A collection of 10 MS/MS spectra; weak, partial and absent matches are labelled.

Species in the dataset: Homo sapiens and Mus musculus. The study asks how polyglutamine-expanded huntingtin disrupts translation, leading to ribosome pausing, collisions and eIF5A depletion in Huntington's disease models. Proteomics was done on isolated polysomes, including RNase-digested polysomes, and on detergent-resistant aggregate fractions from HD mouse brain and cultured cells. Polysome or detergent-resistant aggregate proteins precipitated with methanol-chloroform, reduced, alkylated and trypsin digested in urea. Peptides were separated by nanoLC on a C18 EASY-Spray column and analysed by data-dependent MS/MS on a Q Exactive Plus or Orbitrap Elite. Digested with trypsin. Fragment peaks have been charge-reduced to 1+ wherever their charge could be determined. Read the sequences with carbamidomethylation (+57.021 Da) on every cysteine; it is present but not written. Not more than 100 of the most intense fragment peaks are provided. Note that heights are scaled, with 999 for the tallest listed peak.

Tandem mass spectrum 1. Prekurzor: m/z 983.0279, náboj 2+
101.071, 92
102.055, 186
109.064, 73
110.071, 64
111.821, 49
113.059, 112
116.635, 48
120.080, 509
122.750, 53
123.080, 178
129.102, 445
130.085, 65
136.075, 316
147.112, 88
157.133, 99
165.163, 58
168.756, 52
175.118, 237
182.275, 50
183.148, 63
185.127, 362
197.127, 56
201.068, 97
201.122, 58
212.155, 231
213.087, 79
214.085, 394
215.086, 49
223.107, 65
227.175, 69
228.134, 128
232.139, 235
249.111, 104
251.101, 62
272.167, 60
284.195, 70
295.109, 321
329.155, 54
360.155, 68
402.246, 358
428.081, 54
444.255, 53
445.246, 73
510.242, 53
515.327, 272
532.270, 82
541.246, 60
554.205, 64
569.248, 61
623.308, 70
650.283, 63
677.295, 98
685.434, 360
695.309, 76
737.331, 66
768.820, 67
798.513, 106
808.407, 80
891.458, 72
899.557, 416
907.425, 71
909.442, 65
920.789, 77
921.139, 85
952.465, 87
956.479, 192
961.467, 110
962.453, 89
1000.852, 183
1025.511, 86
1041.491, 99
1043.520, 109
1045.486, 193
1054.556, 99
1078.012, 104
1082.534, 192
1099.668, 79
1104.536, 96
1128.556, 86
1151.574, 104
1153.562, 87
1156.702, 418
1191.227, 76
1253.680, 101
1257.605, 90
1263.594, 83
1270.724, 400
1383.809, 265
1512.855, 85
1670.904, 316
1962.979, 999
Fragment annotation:
175.118 y1+
232.139 y2+
402.246 y4+
515.327 y5+
685.434 y7+
798.513 y8+
899.557 y9+
1099.668 y10+
1156.702 y11+
1270.724 y12+
1383.809 y13+
1512.855 y14+
1670.904 y16+
295.109 b2+
695.309 b6+
677.295 b6-H2O+
1263.594 b11-NH3+
228.134 int. GLG
284.195 int. LGI
102.055 immonium E
120.080 immonium F
Leading candidate: FM(+15.99)GTELNGK(+72.02)TLGILGLGR, 75%

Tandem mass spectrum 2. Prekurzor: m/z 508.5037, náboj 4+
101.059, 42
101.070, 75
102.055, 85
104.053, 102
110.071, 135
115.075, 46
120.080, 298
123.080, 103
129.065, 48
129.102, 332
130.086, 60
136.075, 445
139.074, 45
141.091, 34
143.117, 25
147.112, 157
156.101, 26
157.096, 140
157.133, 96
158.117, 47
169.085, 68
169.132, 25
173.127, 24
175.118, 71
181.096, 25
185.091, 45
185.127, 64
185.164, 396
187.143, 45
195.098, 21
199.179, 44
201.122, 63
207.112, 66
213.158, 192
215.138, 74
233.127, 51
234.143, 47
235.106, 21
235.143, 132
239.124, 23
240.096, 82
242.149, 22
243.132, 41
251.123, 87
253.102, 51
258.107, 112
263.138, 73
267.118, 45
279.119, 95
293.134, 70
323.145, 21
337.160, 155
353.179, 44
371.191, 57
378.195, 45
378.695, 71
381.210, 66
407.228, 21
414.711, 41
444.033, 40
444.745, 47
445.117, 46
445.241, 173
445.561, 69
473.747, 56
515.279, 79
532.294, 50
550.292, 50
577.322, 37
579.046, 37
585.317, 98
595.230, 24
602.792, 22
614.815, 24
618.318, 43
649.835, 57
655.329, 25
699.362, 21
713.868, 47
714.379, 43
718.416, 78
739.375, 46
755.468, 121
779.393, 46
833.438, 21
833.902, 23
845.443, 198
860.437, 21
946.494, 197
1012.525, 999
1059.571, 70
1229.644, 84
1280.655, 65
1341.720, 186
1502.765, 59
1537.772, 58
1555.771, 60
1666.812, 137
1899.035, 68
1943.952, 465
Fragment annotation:
175.118 y1+
207.112 y3++
714.379 y5+
407.228 y6++
532.294 y8++
713.868 y11++
1555.771 y12+
1943.952 y15+
185.091 b2+
1537.772 y12-H2O+
1666.812 y13-NH3+
833.902 y13-NH3++
157.096 a2+
101.070 immonium Q
102.055 immonium E
110.071 immonium H
120.080 immonium F
136.075 immonium Y
Leading candidate: SPYQEFTDHLVK(+72.02)THTR, 65%

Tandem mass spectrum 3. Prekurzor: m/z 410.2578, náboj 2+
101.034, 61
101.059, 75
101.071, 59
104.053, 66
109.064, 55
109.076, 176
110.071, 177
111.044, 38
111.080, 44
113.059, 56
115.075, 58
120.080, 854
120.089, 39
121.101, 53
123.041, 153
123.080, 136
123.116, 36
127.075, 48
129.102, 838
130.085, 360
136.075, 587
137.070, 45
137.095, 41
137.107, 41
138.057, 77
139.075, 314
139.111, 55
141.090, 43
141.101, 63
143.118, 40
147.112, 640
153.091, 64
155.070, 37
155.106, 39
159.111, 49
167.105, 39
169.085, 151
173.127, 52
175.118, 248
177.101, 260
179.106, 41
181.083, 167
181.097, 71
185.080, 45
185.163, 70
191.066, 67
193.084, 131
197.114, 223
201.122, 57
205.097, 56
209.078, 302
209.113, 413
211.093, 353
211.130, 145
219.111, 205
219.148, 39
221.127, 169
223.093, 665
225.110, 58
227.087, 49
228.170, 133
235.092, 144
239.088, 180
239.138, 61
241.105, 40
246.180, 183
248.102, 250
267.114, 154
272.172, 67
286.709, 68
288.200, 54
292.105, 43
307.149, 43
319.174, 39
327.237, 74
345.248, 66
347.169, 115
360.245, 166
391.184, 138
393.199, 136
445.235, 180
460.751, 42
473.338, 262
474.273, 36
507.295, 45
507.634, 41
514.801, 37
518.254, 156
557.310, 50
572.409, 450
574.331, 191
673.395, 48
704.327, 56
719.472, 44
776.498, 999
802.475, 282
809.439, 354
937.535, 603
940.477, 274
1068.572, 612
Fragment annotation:
147.112 y1+
246.180 y2+
345.248 y3+
473.338 y4+
572.409 y5+
286.709 y5++
719.472 y6+
360.245 y6++
101.034 b1+
248.102 b2+
347.169 b3+
574.331 b5+
673.395 b6+
129.102 y1-H2O+
130.085 y1-NH3+
228.170 y2-H2O+
327.237 y3-H2O+
557.310 b5-NH3+
319.174 a3+
120.080 immonium F
Leading candidate: (+43.01)-GFVKVVK, 90%
Molecular formula: C39H66N10O9
Calculated mass: 818.5014 Da

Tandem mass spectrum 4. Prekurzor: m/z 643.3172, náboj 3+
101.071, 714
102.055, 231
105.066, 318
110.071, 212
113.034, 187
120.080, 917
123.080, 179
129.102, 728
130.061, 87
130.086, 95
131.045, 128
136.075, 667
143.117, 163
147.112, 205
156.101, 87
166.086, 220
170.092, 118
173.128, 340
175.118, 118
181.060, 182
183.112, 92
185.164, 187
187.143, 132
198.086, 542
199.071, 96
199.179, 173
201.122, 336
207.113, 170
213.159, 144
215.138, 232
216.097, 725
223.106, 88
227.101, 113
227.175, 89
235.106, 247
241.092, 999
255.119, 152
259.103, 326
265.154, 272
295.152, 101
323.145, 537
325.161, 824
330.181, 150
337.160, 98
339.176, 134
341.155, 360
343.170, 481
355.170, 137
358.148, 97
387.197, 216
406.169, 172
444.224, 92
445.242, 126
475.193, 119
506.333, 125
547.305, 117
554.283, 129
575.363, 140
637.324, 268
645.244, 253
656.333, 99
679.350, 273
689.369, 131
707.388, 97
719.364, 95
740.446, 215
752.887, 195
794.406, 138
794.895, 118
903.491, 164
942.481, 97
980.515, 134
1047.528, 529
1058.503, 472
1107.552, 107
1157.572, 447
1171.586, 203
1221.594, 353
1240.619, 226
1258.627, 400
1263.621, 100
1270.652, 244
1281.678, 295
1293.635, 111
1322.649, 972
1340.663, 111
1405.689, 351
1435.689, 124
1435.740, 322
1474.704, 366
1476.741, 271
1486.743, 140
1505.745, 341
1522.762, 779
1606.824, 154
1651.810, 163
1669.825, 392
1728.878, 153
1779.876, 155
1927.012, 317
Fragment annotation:
166.086 y1+
265.154 y2+
506.333 y4+
740.446 y6+
903.491 y7+
1107.552 y9+
554.283 y9++
1221.594 y10+
1322.649 y11+
1435.740 y12+
1522.762 y13+
1669.825 y14+
131.045 b1+
259.103 b2+
406.169 b3+
1505.745 y13-NH3+
752.887 y13-H2O++
1651.810 y14-H2O+
1779.876 y15-H2O+
241.092 b2-H2O+
475.193 b4-H2O+
575.363 int. PHKLV
101.071 immonium Q
110.071 immonium H
120.080 immonium F
136.075 immonium Y
Leading candidate: (+43.01)-SQFSLTNGM(+15.99)YPHKLVF, 70%

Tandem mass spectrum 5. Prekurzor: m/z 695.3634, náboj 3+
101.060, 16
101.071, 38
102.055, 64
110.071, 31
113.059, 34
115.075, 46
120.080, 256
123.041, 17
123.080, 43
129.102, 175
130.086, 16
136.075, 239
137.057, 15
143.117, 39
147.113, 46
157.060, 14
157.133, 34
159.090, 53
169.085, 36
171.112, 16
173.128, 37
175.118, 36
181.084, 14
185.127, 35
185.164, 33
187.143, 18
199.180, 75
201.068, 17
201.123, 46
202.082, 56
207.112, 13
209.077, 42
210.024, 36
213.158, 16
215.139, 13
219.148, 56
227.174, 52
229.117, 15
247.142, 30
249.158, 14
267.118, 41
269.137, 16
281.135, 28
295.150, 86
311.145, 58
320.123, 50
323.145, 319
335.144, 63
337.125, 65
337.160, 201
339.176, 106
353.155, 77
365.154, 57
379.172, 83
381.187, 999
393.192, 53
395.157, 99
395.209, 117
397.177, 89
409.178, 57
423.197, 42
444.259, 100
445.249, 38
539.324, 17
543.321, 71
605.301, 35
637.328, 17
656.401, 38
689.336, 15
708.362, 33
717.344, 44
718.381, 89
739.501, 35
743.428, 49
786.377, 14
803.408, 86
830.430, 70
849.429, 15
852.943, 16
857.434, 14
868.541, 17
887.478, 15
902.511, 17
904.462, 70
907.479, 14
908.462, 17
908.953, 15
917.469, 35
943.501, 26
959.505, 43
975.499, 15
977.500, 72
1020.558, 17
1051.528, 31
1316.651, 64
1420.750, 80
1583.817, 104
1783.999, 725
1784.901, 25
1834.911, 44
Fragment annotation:
175.118 y1+
444.259 y4+
543.321 y5+
656.401 y6+
743.428 y7+
959.505 y9+
717.344 b7+
830.430 b8+
977.500 b9+
102.055 immonium E
120.080 immonium F
Leading candidate: STSRDAVLFFSESLVPTAR picked at isotope +1, 90%
Molecular formula: C92H147N25O30
Calculated mass: 2082.0746 Da
Protein: Stalled ribosome sensor GCN1 (Gcn1, E9PVA8)

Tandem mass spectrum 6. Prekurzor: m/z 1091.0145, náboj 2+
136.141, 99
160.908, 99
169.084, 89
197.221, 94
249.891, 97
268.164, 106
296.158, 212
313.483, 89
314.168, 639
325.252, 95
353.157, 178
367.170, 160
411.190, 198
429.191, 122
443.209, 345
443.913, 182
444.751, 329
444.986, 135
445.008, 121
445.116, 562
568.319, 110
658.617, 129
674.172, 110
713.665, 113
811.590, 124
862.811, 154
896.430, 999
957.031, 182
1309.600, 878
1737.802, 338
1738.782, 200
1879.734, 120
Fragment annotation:
1738.782 y14+
314.168 b3+
443.209 b4+
296.158 b3-H2O+
Leading candidate: ELAQ(+0.98)QVQQVAAEYCRACR, 20%; ELAQQVQ(+0.98)QVAAEYCRACR, 15%; ELAQQVQQ(+0.98)VAAEYCRACR, 10%; ELAQQ(+0.98)VQQVAAEYCRACR, 10%

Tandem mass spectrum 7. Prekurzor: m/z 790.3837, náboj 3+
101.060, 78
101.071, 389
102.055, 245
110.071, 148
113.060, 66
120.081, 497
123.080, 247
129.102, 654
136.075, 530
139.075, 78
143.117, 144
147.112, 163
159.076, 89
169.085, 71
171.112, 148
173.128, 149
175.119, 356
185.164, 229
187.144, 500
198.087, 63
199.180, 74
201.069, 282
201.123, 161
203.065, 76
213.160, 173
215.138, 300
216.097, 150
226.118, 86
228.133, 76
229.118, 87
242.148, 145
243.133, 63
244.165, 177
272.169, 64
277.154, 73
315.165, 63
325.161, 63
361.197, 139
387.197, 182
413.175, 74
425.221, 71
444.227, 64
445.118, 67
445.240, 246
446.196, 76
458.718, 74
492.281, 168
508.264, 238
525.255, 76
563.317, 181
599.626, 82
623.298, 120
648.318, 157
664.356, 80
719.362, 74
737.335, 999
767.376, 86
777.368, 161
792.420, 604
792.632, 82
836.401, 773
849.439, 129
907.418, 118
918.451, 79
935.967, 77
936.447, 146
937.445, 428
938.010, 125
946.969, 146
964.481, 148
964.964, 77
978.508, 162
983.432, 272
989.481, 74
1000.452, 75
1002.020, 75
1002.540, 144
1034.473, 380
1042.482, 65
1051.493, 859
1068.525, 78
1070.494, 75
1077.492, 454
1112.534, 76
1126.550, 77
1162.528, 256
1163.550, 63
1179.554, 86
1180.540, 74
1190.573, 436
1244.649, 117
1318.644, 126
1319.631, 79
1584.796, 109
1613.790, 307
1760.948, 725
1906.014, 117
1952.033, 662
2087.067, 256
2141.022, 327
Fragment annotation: none made
Leading candidate: unassigned

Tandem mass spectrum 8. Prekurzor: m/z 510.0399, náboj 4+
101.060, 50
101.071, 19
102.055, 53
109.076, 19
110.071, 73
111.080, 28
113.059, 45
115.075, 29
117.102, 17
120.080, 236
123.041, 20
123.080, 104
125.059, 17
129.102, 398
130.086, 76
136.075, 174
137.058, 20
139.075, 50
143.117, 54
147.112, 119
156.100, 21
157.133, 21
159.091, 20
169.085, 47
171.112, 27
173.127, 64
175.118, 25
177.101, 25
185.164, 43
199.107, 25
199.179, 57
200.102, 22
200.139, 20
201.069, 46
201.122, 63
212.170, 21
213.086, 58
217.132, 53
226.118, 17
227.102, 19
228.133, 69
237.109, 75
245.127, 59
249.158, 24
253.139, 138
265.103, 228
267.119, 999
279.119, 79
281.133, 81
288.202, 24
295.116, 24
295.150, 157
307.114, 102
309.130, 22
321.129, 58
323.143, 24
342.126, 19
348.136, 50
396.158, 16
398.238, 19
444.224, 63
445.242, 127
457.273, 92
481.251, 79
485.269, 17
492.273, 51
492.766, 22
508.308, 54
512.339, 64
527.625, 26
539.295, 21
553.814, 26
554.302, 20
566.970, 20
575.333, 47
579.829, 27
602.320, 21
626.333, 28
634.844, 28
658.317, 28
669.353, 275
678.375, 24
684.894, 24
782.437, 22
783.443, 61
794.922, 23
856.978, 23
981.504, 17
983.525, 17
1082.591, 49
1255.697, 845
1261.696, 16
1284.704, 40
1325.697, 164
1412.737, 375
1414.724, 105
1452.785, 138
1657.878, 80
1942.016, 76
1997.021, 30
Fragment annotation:
147.112 y1+
1284.704 y10+
678.375 y11++
1452.785 y12+
783.443 y13++
856.978 y14++
485.269 y16++++
228.133 b2+
129.102 y1-H2O+
130.086 y1-NH3+
200.139 a2+
101.071 immonium Q
120.080 immonium F
159.091 immonium W
Leading candidate: VQPFLPAWLAKPSCVK(+68.03)K, 35%

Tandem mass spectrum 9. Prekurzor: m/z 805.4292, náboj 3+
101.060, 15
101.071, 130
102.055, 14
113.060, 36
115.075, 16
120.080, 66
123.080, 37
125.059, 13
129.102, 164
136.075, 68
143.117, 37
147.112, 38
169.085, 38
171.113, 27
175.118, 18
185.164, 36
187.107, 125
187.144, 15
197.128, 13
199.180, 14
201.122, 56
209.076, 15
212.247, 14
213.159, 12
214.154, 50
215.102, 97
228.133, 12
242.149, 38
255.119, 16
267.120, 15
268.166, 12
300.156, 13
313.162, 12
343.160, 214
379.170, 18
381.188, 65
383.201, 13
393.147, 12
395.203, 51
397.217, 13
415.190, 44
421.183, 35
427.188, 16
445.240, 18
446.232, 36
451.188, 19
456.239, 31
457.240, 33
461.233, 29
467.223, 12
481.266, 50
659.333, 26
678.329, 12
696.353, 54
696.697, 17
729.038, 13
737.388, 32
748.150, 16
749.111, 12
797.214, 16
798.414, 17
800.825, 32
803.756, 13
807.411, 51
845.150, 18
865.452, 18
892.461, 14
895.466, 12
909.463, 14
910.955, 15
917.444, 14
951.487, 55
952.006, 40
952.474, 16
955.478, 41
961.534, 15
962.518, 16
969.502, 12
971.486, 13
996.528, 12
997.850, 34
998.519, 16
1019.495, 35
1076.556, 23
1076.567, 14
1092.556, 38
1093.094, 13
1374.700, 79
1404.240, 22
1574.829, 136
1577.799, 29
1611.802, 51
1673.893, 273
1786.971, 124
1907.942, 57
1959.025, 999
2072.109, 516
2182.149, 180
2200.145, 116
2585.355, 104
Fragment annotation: none made
Leading candidate: unassigned

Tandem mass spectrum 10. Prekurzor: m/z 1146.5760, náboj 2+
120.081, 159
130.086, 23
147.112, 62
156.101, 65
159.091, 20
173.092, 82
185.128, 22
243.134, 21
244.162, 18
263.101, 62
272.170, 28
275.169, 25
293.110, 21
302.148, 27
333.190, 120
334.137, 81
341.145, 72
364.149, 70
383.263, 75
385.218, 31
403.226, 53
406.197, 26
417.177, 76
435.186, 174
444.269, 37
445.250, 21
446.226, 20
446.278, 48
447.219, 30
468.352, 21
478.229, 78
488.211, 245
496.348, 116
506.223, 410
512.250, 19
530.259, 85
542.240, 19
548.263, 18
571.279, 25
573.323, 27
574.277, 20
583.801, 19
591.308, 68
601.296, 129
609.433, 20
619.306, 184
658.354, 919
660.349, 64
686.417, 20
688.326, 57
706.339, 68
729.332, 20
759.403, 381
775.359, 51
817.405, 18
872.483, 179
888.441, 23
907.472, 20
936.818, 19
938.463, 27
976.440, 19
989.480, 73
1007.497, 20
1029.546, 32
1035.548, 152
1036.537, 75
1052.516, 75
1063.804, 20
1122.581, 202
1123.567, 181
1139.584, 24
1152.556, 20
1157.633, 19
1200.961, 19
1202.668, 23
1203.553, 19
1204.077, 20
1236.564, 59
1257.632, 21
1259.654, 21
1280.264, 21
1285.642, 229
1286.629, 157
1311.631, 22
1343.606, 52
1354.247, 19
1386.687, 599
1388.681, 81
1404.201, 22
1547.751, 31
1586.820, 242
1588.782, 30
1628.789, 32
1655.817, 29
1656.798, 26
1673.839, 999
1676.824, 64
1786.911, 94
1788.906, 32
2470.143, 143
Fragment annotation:
147.112 y1+
333.190 y2+
446.278 y3+
658.354 y5+
759.403 y6+
872.483 y7+
1035.548 y8+
1122.581 y9+
1285.642 y10+
1386.687 y11+
1586.820 y12+
1673.839 y13+
1786.911 y14+
173.092 b2+
435.186 b4+
506.223 b5+
619.306 b6+
706.339 b7+
1007.497 b9+
130.086 y1-NH3+
1655.817 y13-H2O+
1656.798 y13-NH3+
302.148 b3-H2O+
417.177 b4-H2O+
488.211 b5-H2O+
601.296 b6-H2O+
688.326 b7-H2O+
888.441 b8-H2O+
1152.556 b10-H2O+
478.229 a5+
591.308 a6+
185.128 int. AI
263.101 int. FD
334.137 int. FDA
364.149 int. TFD
447.219 int. FDAI
512.250 int. PDLW
120.081 immonium F
159.091 immonium W
Leading candidate: ATFDAISK(+72.02)TYSYLTPDLWK, 75%